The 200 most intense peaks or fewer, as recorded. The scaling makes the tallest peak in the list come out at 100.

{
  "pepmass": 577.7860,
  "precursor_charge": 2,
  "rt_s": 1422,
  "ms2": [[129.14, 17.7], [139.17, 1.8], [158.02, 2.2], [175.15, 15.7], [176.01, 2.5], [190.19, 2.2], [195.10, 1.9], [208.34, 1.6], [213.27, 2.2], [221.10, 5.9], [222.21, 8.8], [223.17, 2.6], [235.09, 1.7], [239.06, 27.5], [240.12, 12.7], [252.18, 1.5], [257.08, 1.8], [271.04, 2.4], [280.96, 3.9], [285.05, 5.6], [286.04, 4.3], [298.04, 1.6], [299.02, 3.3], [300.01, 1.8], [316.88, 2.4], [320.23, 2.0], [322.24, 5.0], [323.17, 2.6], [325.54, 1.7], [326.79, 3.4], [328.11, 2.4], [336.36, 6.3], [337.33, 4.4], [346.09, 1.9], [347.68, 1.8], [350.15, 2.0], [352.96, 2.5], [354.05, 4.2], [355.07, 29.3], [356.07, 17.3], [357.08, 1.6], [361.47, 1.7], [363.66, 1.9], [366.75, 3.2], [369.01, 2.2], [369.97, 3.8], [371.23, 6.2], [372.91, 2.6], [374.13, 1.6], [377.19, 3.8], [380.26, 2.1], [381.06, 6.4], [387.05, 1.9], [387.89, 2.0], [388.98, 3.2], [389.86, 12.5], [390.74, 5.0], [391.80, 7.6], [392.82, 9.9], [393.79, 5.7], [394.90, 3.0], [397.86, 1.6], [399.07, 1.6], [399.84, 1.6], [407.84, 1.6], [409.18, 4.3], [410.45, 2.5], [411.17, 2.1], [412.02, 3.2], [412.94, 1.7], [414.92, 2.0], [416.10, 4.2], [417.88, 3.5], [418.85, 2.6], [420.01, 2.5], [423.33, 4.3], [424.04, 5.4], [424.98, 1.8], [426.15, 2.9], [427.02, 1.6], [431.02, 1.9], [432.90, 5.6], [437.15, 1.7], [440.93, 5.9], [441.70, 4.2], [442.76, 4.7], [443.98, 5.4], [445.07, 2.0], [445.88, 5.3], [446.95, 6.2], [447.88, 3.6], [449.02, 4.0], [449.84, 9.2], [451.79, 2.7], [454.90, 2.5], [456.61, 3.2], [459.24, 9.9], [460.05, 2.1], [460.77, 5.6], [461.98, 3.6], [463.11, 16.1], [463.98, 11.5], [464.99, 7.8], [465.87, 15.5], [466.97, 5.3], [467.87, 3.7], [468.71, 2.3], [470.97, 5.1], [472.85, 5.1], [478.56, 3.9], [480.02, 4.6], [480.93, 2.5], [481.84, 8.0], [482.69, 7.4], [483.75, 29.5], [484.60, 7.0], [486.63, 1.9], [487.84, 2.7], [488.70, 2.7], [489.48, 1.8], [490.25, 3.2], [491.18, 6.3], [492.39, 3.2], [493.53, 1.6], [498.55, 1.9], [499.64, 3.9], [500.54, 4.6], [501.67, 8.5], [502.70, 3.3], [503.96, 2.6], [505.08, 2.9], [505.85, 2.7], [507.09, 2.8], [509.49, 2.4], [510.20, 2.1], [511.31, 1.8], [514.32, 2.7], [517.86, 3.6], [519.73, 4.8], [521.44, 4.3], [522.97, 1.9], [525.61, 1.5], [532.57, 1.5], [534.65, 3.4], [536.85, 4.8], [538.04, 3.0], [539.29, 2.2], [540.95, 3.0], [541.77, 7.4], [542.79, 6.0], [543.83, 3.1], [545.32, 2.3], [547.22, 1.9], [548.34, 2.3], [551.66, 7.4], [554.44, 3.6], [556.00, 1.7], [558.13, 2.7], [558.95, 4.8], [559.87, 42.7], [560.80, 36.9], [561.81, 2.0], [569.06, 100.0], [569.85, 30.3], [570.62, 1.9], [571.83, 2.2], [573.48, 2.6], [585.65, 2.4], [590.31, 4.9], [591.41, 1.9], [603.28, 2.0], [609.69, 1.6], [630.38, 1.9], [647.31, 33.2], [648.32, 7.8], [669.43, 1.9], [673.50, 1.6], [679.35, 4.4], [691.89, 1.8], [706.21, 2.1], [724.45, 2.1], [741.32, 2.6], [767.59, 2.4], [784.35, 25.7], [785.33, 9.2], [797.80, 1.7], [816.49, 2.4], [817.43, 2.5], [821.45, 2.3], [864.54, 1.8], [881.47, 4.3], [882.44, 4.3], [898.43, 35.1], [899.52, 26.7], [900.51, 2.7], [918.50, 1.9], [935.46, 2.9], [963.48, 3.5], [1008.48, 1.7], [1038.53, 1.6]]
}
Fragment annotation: y1 175.15; y2 322.24; y3 459.24; y4 590.31; y5 647.31; y6 784.35; y6++ 392.82; y7 898.43; y7++ 449.84; b3 371.23; b2-H2O 239.06; b4-H2O 490.25; precursor-H2O++ 569.06; y3 isotope 460.05; y4 isotope 591.41; y5 isotope 648.32; y6 isotope 785.33
Putative IDs:
1) QKNHGMHFR, confident
PTMs: none; Explained intensity: 27%; Backbone bonds with an ion: 7 of 8; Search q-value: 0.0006; Order taken from the database: Q1-K2

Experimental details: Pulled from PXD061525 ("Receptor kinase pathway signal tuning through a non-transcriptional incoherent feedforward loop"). Taxon: Arabidopsis thaliana. Cleavage enzyme: trypsin. Data were collected on Orbitrap Fusion. Expect fragment mass errors of up to 0.5 m/z.